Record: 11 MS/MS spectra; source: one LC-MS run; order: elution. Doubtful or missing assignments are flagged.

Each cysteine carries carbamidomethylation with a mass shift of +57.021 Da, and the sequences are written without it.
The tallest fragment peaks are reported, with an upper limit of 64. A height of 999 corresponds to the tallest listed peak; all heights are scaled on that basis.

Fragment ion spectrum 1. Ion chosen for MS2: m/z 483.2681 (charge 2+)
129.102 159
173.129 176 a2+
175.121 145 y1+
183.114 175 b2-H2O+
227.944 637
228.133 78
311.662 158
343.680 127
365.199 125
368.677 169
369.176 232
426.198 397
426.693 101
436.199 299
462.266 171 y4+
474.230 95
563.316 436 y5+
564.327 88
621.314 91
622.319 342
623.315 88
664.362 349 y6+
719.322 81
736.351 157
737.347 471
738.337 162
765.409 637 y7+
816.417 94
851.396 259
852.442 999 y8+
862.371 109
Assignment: ISTTTTSVR (confidence 0.99)
Theoretical neutral mass: 964.5189 Da | Matched intensity: 41%

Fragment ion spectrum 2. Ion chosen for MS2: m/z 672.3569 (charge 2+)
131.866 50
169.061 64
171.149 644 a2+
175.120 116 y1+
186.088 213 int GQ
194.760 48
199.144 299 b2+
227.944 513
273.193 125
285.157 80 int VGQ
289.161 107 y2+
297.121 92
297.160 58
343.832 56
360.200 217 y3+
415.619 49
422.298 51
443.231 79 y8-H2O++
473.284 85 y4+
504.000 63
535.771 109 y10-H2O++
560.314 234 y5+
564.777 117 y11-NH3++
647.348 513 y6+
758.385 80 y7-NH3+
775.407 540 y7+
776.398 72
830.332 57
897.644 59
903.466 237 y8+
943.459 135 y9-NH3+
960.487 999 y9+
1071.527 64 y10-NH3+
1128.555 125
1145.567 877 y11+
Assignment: VVGQGQQSSLANR (confidence 0.99)
Theoretical neutral mass: 1342.6953 Da | Matched intensity: 79%

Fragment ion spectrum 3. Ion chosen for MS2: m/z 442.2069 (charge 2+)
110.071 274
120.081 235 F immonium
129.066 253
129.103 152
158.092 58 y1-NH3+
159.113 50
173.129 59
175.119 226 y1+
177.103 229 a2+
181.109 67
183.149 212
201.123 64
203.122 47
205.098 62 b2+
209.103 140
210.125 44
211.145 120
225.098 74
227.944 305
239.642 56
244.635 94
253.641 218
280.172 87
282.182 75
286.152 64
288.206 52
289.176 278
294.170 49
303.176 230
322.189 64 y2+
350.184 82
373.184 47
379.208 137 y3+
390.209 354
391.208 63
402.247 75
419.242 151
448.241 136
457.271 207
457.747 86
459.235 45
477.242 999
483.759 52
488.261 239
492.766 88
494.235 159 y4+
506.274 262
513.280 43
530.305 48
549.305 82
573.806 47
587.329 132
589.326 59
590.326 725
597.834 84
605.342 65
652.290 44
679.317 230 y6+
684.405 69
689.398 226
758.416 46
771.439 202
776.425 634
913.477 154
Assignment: GFGQDGFR (confidence 0.90)
Theoretical neutral mass: 882.3984 Da | Matched intensity: 14%
Probably co-isolated: GAPLAHSVLSSGAR, charge 3, m/z 441.58; its peaks: b2+ 129.066, y3+ 303.176, y4+ 390.209, y5+ 477.242, y6+ 590.326, y7+ 689.398, y8+ 776.425

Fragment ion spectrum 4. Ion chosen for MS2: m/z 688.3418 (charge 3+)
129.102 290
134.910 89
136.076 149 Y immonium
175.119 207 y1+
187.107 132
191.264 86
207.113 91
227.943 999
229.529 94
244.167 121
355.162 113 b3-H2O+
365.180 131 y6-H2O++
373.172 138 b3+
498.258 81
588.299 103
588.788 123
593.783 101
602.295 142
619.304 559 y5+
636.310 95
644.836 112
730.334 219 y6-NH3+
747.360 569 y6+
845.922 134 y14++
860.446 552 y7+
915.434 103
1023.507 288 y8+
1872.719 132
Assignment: KDEPKEGQQYLQSIEDR (confidence 0.90)
Theoretical neutral mass: 2061.9967 Da | Matched intensity: 51%

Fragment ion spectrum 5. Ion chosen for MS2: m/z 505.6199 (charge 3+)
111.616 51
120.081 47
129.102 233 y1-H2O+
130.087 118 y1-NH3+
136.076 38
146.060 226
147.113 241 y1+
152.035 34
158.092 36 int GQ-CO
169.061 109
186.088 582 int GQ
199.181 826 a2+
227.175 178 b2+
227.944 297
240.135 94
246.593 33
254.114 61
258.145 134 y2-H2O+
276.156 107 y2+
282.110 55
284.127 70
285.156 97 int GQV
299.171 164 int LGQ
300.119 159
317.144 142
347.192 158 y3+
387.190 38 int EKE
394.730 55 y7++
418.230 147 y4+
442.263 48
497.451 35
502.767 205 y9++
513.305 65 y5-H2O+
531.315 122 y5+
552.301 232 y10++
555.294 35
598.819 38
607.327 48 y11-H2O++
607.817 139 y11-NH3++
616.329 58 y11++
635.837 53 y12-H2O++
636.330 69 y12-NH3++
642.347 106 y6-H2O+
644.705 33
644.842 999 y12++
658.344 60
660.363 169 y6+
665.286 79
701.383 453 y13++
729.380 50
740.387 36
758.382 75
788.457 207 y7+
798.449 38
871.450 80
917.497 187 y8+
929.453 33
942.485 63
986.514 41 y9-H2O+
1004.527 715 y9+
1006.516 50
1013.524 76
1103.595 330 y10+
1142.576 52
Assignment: LLGQVSEKELAAEK (confidence 0.99)
Theoretical neutral mass: 1513.8352 Da | Matched intensity: 76%

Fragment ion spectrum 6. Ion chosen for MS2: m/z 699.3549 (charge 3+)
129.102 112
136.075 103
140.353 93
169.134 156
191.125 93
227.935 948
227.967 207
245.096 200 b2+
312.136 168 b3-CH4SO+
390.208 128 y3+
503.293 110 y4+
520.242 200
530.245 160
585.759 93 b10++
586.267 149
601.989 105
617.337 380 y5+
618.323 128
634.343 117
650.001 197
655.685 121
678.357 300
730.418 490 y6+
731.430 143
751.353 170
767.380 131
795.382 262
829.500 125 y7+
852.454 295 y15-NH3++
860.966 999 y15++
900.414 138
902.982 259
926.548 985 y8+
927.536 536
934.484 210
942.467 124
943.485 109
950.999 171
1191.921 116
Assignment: M(+15.99)PMPNRGQNQPVLNITNR (confidence 0.50) / MPM(+15.99)PNRGQNQPVLNITNR (confidence 0.35)
Positional isomers that this scan does not fully resolve.

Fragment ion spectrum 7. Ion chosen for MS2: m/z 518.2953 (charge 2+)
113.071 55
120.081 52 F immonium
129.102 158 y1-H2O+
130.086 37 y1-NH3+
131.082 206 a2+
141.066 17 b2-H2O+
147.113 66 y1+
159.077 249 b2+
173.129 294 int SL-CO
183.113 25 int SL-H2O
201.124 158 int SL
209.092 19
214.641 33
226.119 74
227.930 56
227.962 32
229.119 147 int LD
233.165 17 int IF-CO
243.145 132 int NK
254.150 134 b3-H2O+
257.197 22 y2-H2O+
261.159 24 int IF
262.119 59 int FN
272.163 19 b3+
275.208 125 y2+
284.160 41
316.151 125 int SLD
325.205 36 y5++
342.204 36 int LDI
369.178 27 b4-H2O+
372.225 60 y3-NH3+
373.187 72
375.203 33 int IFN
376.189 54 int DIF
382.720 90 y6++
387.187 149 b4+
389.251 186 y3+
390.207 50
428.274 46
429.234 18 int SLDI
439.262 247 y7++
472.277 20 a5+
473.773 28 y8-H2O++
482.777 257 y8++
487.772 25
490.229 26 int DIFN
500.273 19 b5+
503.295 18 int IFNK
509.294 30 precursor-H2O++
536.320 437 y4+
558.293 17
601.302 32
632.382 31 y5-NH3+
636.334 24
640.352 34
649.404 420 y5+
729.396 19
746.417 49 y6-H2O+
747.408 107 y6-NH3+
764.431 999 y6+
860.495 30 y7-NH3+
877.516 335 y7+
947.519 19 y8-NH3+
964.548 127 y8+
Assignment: ASLDIFNKK (confidence 0.99)
Theoretical neutral mass: 1034.5760 Da | Matched intensity: 90%

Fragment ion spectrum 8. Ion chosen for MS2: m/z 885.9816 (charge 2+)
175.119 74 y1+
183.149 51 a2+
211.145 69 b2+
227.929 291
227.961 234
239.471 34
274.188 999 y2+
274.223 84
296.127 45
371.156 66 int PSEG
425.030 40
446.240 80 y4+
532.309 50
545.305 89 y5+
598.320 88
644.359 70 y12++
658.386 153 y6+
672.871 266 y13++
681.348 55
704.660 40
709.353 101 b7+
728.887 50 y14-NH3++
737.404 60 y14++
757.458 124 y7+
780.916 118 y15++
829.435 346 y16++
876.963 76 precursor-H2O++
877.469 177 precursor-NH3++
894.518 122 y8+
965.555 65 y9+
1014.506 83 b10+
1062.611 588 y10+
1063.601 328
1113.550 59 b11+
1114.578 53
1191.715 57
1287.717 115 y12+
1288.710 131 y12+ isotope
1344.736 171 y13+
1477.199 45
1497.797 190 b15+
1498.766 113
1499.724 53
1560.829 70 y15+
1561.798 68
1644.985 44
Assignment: LPSEGPQPAHVIVGDVR (confidence 0.99)
Theoretical neutral mass: 1769.9424 Da | Matched intensity: 73%

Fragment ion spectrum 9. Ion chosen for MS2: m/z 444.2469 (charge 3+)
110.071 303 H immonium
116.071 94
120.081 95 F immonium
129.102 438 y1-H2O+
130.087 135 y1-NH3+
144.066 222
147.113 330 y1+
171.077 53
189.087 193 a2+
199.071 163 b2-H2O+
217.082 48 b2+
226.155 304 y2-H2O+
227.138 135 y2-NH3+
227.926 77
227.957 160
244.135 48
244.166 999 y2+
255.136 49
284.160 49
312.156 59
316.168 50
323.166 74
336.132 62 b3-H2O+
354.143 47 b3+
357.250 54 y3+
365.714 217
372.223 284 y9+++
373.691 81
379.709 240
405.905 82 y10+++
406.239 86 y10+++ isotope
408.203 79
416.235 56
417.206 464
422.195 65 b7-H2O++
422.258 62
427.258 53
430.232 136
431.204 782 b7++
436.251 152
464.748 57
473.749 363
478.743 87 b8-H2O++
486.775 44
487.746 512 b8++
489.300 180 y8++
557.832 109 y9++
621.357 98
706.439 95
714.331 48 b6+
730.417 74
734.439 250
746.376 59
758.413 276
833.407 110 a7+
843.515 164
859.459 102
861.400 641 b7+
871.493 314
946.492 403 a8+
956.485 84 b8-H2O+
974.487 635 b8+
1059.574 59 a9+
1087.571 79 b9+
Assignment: DTHFRGFIIPK (confidence 0.99)
Theoretical neutral mass: 1329.7194 Da | Matched intensity: 63%

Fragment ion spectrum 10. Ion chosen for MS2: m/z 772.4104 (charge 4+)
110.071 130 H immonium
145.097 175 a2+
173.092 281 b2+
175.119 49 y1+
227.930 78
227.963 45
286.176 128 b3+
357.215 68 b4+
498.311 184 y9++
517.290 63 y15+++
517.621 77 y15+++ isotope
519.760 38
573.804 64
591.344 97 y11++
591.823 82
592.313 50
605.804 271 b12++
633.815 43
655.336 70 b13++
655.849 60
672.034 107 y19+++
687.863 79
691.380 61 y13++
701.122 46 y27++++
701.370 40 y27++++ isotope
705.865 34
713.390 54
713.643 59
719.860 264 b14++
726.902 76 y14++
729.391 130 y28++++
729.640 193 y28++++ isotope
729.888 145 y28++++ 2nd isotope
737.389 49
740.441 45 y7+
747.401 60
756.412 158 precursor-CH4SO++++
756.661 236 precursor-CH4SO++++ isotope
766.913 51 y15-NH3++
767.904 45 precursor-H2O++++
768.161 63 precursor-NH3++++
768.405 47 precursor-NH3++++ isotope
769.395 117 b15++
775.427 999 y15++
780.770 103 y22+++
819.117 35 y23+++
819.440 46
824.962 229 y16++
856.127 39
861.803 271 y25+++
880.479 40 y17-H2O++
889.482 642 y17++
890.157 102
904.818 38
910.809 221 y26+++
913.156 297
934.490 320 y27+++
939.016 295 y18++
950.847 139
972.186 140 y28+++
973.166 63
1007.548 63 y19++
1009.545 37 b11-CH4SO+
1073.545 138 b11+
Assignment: TALAM(+15.99)GADRGIHVEVPAAEADRVGPLQVAR (confidence 0.99)
Theoretical neutral mass: 3085.6091 Da | Matched intensity: 82%

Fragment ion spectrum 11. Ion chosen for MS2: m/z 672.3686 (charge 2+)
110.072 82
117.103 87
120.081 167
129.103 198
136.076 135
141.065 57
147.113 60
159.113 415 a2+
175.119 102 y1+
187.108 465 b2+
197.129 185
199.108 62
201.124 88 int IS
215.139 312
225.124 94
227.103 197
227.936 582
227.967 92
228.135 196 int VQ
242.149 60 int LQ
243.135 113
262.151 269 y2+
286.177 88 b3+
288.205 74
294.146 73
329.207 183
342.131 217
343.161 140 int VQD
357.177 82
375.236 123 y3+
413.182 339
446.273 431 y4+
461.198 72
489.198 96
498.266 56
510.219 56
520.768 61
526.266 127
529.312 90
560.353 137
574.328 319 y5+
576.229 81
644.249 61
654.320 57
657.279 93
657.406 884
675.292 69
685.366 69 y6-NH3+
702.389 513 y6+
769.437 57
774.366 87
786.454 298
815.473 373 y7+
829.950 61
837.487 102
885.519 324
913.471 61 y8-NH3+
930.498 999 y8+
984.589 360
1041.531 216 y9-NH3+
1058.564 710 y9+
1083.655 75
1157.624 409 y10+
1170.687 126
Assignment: SVVQDLQQAISR (confidence 0.99)
Theoretical neutral mass: 1342.7205 Da | Matched intensity: 47%
Probably co-isolated: ELNPEDFSVVVEPGVTRK, charge 3, m/z 672.35; its peaks: y1+ 147.113, b2+ 243.135, b3+ 357.177, y5+ 560.353, y6+ 657.406, y8+ 885.519, y9+ 984.589, y10+ 1083.655, y11+ 1170.687

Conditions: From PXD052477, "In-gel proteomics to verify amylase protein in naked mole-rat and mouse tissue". Species listed for the study: Mus musculus and Heterocephalus glaber. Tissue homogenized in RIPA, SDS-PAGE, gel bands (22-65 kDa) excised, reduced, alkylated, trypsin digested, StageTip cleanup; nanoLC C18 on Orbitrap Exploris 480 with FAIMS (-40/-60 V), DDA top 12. Conditions of this sample: extract: in-gel tryptic digest. enzyme=trypsin. Spectra were acquired by HCD fragmentation; the instrument was Orbitrap Exploris 480.